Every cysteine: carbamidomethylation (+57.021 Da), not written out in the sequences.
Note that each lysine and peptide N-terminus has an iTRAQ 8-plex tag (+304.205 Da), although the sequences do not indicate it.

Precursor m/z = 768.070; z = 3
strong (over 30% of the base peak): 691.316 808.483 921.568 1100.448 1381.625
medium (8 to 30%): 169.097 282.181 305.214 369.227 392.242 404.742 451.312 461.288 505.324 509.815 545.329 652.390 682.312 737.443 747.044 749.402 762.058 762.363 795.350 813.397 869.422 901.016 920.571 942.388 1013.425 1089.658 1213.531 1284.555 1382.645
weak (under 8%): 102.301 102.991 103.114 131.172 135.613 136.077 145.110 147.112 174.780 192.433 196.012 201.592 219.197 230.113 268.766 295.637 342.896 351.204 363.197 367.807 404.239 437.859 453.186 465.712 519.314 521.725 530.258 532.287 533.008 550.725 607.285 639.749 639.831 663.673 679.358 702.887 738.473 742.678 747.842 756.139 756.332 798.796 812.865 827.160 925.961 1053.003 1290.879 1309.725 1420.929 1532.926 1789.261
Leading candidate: TLAFALPALSAM(ox)SEDTSTR (0.99)
Modified residues: oxidation on M12
Formula: C92[13C]7H164N25[15N]O34S
Calculated mass: 2301.1829 Da
Cleavages seen: 10 of 18
Protein: RNA helicase (PTTT1_LOCUS46609, A0A8J9SVH6)
Position in protein: 37-55
Peaks accounted for: 363.20 y3+; 795.35 y7+; 942.39 y8+; 1013.43 y9+; 1100.45 y10+; 550.73 y10++; 1213.53 y11+; 1284.56 y12+; 1381.63 y13+; 691.32 y13++; 737.44 b4+; 808.48 b5+; 921.57 b6+; 1089.66 b8+; 682.31 y13-H2O++; 762.06 parent-H2O+++; 169.10 internal PA; 282.18 internal ALP; 305.21 cleaved tag

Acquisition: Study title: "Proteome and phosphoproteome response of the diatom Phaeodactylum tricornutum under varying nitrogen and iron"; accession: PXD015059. Sampled organism(s): Phaeodactylum tricornutum. Sample details: material: cells. The sample was digested using trypsin. MS used: LTQ Orbitrap Velos.